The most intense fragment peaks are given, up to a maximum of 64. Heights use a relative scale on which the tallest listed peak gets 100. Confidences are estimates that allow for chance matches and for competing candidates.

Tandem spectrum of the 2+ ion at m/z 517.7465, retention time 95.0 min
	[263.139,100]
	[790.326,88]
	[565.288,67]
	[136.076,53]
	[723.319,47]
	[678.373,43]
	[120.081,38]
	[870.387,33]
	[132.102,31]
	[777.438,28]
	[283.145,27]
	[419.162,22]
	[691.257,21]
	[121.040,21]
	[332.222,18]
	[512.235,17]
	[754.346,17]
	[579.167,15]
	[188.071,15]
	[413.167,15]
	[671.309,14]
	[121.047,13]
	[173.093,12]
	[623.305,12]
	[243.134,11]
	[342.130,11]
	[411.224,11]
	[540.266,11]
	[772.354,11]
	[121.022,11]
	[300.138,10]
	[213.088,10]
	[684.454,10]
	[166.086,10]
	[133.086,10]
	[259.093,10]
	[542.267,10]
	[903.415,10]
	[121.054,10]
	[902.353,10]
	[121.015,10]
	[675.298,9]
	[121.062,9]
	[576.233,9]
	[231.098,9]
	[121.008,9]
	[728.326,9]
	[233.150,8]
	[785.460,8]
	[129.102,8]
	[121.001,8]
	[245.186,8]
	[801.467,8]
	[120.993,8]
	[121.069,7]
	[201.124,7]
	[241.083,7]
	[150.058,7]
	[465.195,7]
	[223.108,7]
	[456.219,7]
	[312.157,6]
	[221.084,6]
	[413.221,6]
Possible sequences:
1. MPALEETPF: 99%
Modifications: none
Error: -0.6 ppm
Backbone bonds with an ion: 6 of 8
Protein: Homeobox protein TGIF1 (TGIF1, Q15583)
Residues: 262-270
Protein's organism: Homo sapiens
Order not fixed by the main ion series: M1-A3
Interpreted peaks: 263.14 = y2+ | 120.08 = Imm-F | 754.35 = b7-H2O+ | 671.31 = b6+ | 772.35 = b7+ | 300.14 = b3+ | 166.09 = y1+ | 542.27 = b5+ | 413.22 = b4+

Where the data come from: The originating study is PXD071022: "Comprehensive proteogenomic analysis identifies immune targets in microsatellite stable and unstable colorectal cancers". This sample is of Homo sapiens origin. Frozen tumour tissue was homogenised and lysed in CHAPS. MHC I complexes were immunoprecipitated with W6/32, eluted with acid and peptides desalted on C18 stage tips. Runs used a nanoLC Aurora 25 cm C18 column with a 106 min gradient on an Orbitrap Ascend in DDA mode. Recorded for this sample: material: primary tumor tissue (rectum); clinical group: rectum adenocarcinoma; extract: HLA class I peptides (W6/32 immunoprecipitation). The peptides were not produced by a protease digestion step. Data acquired on Orbitrap Ascend.